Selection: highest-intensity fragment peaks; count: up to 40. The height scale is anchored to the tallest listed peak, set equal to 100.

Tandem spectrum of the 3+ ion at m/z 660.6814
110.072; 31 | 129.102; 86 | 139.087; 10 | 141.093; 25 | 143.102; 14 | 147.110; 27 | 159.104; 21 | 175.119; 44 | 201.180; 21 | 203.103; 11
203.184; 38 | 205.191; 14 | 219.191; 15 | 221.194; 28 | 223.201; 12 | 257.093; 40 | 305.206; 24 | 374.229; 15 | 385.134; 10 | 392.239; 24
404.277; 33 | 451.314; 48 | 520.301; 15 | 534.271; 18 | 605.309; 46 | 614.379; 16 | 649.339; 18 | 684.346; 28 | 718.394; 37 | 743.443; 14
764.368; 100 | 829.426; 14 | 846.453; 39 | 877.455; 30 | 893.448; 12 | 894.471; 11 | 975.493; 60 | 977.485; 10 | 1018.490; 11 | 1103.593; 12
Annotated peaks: y1 = 175.119, y4 = 534.271, y5 = 605.309, y6 = 718.394, y7-NH3 = 829.426, y7 = 846.453, b13-H2O++ = 894.471, y8 = 975.493
Hits:
1) SQEDLK(itraq8)EQLAMVER, probability 0.90
Mods: an iTRAQ 8-plex tag on K6
Formula: C76[13C]7H142N23[15N]O29S
Monoisotopic mass: 1979.0300 Da
Intensity explained: 25%
Cleavages seen: 6 of 13
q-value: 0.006

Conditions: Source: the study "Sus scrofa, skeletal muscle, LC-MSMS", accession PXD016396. The origin of the sample is Sus scrofa domesticus. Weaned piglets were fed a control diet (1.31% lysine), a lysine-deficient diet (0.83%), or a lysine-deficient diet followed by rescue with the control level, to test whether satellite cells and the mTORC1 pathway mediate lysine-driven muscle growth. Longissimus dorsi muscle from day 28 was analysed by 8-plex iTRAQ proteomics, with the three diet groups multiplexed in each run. Experimental condition: run type: fraction series; strain: Duroc x Landrace x Large White crossbred; material: longissimus dorsi skeletal muscle; multiplexed diets: control (1.31% lysine), lysine deficiency (0.83% lysine), lysine rescue, pooled reference; fraction: 10. Enzymatic digestion was performed using trypsin. Peptides were fragmented with HCD and the spectra were recorded on Orbitrap Fusion.